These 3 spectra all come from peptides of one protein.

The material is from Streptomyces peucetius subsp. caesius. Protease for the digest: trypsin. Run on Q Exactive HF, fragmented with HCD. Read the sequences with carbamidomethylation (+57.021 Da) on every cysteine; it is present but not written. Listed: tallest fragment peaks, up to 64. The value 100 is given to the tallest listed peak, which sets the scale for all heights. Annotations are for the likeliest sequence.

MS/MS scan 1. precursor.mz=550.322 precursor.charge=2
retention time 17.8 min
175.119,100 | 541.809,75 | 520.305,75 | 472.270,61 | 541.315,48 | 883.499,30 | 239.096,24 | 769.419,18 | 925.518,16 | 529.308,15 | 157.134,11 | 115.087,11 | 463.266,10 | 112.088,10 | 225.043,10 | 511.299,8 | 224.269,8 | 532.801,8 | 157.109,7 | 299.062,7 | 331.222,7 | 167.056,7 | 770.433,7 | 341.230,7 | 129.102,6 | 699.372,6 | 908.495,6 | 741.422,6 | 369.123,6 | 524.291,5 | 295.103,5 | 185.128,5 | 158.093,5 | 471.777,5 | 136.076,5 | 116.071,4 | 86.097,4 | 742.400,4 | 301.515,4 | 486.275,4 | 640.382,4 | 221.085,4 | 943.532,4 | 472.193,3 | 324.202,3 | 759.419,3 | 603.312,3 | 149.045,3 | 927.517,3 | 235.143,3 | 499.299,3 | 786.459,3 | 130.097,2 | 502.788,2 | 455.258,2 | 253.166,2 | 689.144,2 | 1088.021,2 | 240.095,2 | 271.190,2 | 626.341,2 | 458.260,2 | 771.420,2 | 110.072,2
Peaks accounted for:
175.119	y1
331.222	y2
759.419	y6
458.260	y7²⁺
185.128	b2
341.230	b3
541.315	b5
640.382	b6
769.419	b7
925.518	b8
463.266	b8²⁺
157.109	y1-H2O
158.093	y1-NH3
324.202	b3-NH3
524.291	b5-NH3
908.495	b8-NH3
157.134	a2
741.422	a7
541.809	prec-NH3²⁺
86.097	imm(L/I)
112.088	imm(R-NH3)
Putative IDs:
- ALRAEVERR (prob. 0.99)

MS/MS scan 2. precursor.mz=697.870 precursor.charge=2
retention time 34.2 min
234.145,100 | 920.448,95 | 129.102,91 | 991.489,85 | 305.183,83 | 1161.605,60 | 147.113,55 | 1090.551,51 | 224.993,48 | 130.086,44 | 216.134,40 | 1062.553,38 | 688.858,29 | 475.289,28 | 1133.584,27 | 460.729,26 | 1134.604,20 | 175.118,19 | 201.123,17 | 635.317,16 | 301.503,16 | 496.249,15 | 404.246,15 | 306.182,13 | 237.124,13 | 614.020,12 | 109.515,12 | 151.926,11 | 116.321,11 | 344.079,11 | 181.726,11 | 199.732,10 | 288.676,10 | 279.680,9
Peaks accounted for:
147.113	y1
234.145	y2
305.183	y3
475.289	y5
635.317	b5
920.448	b8
460.729	b8²⁺
991.489	b9
496.249	b9²⁺
1090.551	b10
129.102	y1-H2O
130.086	y1-NH3
216.134	y2-H2O
237.124	a2
688.858	prec-H2O²⁺
Putative IDs:
- TYRDVLGDAVASK (prob. 0.99)

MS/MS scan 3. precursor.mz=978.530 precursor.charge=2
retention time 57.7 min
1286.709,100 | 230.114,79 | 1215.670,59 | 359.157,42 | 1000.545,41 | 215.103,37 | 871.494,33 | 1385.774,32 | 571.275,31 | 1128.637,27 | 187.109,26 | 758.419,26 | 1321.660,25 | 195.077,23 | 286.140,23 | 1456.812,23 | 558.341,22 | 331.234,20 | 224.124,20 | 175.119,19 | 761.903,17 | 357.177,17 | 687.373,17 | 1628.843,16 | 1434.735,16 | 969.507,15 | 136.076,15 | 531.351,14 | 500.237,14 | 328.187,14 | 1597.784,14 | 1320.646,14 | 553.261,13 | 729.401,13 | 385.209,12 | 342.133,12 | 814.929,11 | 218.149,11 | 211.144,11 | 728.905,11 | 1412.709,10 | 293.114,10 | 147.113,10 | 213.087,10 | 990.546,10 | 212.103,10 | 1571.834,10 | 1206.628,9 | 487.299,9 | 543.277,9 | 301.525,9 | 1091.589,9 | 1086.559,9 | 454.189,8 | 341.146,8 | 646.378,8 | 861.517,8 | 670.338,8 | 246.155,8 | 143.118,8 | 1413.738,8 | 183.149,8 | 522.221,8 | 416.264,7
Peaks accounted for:
175.119	y1
246.155	y2
416.264	y4
487.299	y5
558.341	y6
687.373	y7
758.419	y8
871.494	y9
1000.545	y10
1128.637	y11
1215.670	y12
1286.709	y13
1385.774	y14
1456.812	y15
728.905	y15²⁺
1571.834	y16
1628.843	y17
814.929	y17²⁺
215.103	b2
328.187	b3
385.209	b4
500.237	b5
571.275	b6
670.338	b7
543.277	b11²⁺
1597.784	b17
553.261	b6-H2O
761.903	b16-H2O²⁺
187.109	a2
969.507	prec-H2O²⁺
286.140	internal LGD
357.177	internal LGDA
729.401	y15²⁺ M+1
Putative IDs:
- DVLGDAVASKELAEAAGLAR (prob. 0.99)
Probably co-isolated: TQEYLDDTETLDSILAK [z=2] - y1 147.113, y2 218.149, b2 230.114, y3 331.234, b3 359.157, b4 522.221, y5 531.351, y6 646.378, y12 1320.646

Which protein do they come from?
SalK (OGH68_14355, A0ABY6I6C0).

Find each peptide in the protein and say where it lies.
TYRDVLGDAVASK (110-122), DVLGDAVASKELAEAAGLAR (113-132), ALRAEVERR (241-249).

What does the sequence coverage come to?
In residues: 32 of 297, or 11%.